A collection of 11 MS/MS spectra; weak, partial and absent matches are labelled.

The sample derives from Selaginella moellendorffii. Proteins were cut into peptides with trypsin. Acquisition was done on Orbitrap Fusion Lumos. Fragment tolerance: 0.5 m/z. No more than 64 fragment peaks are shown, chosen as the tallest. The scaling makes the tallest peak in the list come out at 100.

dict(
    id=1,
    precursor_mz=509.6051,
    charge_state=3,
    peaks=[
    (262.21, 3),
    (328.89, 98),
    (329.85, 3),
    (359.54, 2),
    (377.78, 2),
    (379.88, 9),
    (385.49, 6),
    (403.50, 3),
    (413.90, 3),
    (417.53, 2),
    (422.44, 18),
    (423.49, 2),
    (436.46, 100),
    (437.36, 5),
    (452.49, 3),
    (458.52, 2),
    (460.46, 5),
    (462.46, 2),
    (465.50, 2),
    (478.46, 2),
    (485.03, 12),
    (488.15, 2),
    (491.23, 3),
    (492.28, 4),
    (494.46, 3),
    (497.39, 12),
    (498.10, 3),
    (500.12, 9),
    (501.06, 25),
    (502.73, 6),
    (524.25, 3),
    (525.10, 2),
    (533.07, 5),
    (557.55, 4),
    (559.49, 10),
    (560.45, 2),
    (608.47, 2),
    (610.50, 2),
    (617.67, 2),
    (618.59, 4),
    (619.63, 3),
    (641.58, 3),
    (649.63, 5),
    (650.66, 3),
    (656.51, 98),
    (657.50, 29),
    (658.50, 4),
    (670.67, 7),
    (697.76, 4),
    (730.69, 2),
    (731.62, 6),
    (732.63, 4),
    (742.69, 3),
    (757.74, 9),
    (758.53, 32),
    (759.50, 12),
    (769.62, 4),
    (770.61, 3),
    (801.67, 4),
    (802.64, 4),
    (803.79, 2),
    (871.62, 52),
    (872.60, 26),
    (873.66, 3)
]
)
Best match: THGYIWIPPSLKD
Probability: 90%
Chemical formula: C73H107N17O19
Backbone bonds with an ion: 6 of 12
Ion assignments:
262.21: y2
328.89: y6 2+
379.88: b6 2+
385.49: y7 2+
436.46: b7 2+
462.46: y4
478.46: y8 2+
485.03: b8 2+
559.49: y5
560.45: y5 isotope
656.51: y6
657.50: y6 isotope
758.53: b6
759.50: b6 isotope
769.62: y7
871.62: b7
872.60: b7 isotope

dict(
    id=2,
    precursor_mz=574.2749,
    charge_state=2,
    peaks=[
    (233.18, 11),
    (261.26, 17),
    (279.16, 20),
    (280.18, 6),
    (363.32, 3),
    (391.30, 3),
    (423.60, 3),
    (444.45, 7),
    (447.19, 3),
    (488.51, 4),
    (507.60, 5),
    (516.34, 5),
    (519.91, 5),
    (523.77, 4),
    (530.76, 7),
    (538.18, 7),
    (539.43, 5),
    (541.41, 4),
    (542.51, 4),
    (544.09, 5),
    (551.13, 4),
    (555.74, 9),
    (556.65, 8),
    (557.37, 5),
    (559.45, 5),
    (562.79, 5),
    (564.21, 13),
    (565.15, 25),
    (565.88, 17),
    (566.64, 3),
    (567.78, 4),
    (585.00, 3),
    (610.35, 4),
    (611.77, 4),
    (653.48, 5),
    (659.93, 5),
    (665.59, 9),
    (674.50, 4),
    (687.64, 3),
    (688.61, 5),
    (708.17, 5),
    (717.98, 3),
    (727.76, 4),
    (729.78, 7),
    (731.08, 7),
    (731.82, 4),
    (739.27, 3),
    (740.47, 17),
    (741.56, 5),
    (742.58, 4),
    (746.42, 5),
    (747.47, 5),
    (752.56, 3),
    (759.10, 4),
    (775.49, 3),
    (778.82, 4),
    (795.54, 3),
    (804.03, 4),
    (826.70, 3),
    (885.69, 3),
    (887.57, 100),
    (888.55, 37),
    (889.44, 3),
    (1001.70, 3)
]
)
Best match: FIFSDDTFR
Probability: 90%
Chemical formula: C54H74N12O16
Backbone bonds with an ion: 4 of 8
Ion assignments:
233.18: a2
261.26: b2
565.15: parent-H2O 2+
610.35: b5
653.48: y5
740.47: y6
741.56: y6 isotope
887.57: y7
888.55: y7 isotope

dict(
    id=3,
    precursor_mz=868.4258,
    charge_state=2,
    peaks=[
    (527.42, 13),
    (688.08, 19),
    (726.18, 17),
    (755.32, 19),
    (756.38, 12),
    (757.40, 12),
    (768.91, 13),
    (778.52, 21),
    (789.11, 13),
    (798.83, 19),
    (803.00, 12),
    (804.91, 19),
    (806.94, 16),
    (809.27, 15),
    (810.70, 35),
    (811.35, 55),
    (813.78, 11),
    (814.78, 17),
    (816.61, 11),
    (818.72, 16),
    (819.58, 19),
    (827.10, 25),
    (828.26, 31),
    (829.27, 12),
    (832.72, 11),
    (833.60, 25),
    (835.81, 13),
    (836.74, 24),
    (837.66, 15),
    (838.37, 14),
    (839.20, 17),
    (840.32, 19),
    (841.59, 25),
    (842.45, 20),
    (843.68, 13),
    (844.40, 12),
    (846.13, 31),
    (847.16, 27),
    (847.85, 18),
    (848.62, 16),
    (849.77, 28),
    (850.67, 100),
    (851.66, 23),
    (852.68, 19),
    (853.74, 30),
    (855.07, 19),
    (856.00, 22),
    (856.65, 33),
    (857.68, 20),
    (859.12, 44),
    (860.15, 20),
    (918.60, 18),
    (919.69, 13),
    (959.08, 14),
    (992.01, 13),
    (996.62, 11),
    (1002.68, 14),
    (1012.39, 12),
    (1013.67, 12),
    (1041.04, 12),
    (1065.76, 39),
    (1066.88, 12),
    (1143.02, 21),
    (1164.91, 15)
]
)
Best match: DAVTGQVFYIDHNTR
Probability: 60%
Ion assignments:
527.42: y4
755.32: y6
756.38: y6 isotope
811.35: y14 2+
859.12: parent-H2O 2+
918.60: y7
919.69: y7 isotope
1065.76: y8
1066.88: y8 isotope

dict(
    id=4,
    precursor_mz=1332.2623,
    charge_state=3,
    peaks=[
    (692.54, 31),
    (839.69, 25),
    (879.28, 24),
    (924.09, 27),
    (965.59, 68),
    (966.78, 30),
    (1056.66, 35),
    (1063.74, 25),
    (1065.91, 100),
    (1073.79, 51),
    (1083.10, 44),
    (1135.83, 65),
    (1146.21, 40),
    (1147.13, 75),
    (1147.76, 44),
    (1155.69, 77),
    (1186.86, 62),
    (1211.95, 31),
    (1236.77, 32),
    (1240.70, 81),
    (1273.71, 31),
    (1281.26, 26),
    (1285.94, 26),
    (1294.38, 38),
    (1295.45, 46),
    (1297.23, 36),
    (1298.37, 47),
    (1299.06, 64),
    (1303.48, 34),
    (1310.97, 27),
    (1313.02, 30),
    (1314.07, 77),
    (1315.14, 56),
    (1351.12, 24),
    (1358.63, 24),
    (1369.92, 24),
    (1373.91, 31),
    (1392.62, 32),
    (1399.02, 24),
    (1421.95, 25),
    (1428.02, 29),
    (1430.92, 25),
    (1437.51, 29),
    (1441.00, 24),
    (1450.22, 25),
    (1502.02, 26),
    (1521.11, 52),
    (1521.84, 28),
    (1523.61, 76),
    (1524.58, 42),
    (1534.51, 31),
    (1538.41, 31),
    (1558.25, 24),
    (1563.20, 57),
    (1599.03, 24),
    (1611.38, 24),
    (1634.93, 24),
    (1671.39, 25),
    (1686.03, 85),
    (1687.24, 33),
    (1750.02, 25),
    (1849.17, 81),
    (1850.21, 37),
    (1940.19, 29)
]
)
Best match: no peptide assigned

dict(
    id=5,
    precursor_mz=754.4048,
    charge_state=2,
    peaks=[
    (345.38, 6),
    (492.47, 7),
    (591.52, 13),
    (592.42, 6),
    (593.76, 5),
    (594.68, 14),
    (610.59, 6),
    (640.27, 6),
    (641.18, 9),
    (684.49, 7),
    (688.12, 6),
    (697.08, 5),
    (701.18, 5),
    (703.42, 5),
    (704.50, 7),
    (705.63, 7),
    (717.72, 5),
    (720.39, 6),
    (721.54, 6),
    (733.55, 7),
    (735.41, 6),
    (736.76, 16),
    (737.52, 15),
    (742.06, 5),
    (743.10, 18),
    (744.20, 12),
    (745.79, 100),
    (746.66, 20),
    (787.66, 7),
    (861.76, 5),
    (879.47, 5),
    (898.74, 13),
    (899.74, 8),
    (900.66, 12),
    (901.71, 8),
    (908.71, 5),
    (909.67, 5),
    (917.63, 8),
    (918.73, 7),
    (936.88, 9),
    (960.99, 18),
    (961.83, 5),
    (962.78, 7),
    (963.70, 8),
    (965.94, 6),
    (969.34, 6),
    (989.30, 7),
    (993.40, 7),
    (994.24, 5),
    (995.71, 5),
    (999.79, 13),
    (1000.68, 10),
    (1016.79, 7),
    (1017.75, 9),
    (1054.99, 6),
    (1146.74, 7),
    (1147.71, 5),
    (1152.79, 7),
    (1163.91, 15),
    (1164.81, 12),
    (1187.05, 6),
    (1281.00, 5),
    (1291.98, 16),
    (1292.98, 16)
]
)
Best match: no reliable match

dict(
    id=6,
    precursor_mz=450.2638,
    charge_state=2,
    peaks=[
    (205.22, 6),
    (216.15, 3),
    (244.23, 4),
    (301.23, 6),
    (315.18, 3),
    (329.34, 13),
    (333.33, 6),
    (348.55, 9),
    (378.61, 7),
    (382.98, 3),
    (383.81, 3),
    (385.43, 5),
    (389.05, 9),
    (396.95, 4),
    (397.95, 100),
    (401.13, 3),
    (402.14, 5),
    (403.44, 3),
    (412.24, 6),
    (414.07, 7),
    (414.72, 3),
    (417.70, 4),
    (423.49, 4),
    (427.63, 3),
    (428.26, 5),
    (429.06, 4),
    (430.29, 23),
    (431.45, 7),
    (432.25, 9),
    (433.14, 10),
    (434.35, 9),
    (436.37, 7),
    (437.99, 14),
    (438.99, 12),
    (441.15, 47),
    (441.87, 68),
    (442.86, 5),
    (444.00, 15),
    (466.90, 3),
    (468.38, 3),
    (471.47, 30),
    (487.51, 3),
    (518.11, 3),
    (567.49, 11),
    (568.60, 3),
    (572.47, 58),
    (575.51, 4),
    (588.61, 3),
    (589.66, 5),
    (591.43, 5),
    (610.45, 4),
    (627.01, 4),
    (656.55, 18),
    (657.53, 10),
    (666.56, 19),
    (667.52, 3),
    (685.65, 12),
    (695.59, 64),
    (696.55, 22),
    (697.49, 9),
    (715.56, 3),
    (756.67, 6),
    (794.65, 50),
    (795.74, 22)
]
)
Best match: unassigned

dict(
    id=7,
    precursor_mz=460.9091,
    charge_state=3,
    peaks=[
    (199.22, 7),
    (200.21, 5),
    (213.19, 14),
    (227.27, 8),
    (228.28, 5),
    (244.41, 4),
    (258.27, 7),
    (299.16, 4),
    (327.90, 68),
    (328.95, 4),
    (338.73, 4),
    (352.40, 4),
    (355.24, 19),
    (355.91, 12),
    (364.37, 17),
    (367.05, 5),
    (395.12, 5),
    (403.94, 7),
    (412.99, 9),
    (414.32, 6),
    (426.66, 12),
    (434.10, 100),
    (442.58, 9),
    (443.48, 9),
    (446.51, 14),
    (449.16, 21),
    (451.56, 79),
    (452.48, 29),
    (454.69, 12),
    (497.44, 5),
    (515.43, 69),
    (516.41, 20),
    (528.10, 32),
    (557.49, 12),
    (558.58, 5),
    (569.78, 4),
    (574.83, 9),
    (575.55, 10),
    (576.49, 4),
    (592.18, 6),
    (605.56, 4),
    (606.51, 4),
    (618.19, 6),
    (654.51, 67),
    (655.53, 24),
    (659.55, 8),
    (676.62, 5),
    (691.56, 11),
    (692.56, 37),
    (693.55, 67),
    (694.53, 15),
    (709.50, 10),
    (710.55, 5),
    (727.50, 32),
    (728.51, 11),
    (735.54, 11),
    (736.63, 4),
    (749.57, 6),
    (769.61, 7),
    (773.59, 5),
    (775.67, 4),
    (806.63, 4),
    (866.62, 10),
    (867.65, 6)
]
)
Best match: RQETPDPPEALK
Probability: 80%
Ion assignments:
327.90: y6 2+
364.37: b6 2+
412.99: b7 2+
414.32: b3
434.10: y8 2+
497.44: b4-H2O
515.43: b4
516.41: b4 isotope
557.49: y5
558.58: y5 isotope
654.51: y6
655.53: y6 isotope
709.50: b6-H2O
710.55: b6-H2O isotope
727.50: b6
728.51: b6 isotope
769.61: y7
866.62: y8
867.65: y8 isotope

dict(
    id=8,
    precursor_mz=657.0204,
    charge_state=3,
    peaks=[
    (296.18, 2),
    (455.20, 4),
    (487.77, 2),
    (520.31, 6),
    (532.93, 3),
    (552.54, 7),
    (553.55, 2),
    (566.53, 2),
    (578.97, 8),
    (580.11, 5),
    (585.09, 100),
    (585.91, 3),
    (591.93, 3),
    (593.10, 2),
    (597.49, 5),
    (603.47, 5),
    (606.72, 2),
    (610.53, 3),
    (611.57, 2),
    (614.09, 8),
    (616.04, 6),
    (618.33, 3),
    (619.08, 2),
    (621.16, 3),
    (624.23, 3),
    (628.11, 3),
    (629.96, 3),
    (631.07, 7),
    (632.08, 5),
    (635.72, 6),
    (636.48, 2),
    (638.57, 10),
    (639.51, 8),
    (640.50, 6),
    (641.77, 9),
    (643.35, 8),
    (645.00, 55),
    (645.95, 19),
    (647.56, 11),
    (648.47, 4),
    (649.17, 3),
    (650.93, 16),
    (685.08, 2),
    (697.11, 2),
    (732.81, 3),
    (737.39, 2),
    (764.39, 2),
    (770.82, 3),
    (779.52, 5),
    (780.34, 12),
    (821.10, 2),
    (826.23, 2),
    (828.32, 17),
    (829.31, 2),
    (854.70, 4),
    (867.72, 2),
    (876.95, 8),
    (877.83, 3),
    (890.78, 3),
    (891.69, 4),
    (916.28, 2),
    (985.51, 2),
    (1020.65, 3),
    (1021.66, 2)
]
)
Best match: no reliable match

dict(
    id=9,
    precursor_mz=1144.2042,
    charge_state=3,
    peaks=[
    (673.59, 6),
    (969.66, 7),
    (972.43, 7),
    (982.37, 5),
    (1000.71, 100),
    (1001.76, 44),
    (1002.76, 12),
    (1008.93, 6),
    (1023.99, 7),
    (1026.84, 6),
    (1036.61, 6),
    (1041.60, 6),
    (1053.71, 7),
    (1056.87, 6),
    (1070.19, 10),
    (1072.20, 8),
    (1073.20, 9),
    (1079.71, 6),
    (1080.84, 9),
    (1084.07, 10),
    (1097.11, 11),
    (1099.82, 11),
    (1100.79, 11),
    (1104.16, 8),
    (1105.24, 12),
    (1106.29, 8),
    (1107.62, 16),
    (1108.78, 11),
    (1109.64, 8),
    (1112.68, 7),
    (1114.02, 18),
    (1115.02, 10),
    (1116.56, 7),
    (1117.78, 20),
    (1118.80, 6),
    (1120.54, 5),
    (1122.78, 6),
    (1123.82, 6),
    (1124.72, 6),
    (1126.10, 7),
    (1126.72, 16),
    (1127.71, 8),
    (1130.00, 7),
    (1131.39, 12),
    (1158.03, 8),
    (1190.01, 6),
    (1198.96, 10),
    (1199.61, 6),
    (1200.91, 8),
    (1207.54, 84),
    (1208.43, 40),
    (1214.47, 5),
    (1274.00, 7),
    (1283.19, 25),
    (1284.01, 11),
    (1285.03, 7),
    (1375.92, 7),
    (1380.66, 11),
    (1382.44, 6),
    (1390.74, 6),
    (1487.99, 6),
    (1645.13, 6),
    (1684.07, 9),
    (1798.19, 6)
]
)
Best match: WLEENPEASSNDDPVLFDTATVPWWAWVR
Probability: 45%
Ion assignments:
969.66: b8
1000.71: y7
1001.76: y7 isotope
1080.84: b19 2+
1099.82: y8
1126.72: b10-NH3
1127.71: b10-NH3 isotope
1200.91: y9
1207.54: b22-H2O 2+
1487.99: y12
1684.07: b15

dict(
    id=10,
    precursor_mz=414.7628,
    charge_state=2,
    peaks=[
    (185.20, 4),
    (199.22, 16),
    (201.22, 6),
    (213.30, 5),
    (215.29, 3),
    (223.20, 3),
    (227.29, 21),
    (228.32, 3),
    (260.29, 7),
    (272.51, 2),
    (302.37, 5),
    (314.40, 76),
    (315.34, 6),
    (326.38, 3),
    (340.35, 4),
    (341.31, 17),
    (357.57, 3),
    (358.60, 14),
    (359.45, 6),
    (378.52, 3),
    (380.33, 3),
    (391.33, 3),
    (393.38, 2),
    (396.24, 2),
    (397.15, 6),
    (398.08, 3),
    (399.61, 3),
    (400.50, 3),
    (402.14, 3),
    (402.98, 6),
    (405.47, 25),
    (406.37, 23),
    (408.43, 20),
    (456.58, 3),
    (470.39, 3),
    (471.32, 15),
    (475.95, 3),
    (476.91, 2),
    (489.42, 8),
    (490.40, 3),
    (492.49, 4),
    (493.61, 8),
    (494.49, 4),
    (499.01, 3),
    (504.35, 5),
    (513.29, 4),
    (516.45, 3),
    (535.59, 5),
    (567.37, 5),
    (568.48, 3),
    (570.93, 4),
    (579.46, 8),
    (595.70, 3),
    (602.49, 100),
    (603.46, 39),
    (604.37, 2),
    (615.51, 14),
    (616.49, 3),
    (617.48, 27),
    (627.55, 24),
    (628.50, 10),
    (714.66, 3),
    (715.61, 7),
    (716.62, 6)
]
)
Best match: unassigned

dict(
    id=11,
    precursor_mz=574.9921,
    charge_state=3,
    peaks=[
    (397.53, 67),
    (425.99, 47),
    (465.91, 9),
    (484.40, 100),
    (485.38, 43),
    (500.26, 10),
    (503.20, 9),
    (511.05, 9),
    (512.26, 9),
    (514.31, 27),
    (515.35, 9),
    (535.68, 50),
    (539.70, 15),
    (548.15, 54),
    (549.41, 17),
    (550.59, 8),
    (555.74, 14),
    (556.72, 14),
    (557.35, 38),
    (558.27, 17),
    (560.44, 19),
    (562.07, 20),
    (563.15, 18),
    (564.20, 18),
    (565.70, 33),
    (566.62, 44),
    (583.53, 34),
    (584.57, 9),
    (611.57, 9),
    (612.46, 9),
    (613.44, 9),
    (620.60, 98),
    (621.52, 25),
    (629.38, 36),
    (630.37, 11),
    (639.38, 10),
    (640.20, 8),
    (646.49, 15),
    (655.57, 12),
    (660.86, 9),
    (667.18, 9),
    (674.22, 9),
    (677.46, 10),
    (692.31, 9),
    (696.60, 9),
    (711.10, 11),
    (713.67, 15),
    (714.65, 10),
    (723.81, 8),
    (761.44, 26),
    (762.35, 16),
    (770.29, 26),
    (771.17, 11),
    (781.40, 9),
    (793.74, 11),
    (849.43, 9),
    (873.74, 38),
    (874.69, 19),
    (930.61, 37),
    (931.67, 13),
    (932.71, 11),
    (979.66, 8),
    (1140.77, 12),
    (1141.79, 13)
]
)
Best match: IAWEEPFGPIVPVIR
Probability: 95%
Chemical formula: C84H127N19O20
Backbone bonds with an ion: 8 of 14
Ion assignments:
397.53: y7 2+
425.99: y8 2+
465.91: b8 2+
484.40: y4
485.38: y4 isotope
514.31: b9 2+
548.15: y10 2+
562.07: b10-H2O 2+
583.53: y5
584.57: y5 isotope
612.46: y11 2+
620.60: b11 2+
629.38: b5
630.37: b5 isotope
696.60: y6
770.29: y13 2+
793.74: y7
930.61: b8
931.67: b8 isotope
1140.77: b10